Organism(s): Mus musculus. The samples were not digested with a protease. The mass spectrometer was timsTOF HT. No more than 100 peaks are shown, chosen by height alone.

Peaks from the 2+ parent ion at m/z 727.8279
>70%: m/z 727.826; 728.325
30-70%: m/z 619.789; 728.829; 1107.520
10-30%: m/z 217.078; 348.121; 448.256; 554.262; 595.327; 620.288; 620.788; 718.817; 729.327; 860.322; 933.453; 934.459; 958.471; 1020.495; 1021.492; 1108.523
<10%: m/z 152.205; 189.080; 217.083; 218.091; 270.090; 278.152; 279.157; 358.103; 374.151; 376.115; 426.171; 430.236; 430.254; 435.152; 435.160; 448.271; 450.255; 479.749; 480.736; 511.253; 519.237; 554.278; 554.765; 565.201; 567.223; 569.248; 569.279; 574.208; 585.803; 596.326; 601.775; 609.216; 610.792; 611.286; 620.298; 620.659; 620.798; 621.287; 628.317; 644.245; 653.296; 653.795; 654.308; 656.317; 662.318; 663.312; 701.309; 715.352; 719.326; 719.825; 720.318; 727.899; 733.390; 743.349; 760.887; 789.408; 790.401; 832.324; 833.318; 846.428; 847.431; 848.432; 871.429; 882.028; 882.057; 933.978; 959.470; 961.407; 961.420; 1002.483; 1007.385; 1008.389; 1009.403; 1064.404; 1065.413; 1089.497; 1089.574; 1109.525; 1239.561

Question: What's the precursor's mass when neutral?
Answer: 1453.641 Da, the result of (m/z minus 1.00728) times 2.

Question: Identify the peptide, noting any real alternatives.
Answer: {"SEMSSSGGHFGLKM": "secure"}

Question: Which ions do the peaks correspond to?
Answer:
y2 278.152
y4 448.256
y5 595.327
y7 789.408
y8 846.428
y9 933.453
y10 1020.495
y11 1107.520
y11++ 554.262
y12++ 619.789
b2 217.083
b3 348.121
b4 435.152
b6 609.216
b9 860.322
b10 1007.385
b11 1064.404
b13++ 653.296
y6-NH3 715.352
y10-H2O 1002.483
y11-H2O 1089.497
a9 832.324
parent-H2O++ 718.817
parent++ 727.826
y2 13C 279.157
y11++ 13C 554.765
y5 13C 596.326
y12++ 13C 620.288
y12++ 13C2 620.788
y12++ 13C3 621.287
b13++ 13C 653.795
parent++ 13C 728.325
parent++ 13C2 728.829
parent++ 13C3 729.327
y9 13C 934.459
y10 13C 1021.492
b11 13C 1065.413
y11 13C 1108.523
y11 13C2 1109.525

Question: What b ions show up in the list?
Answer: b2, b3, b4, b6, b9, b10, b11 and b13.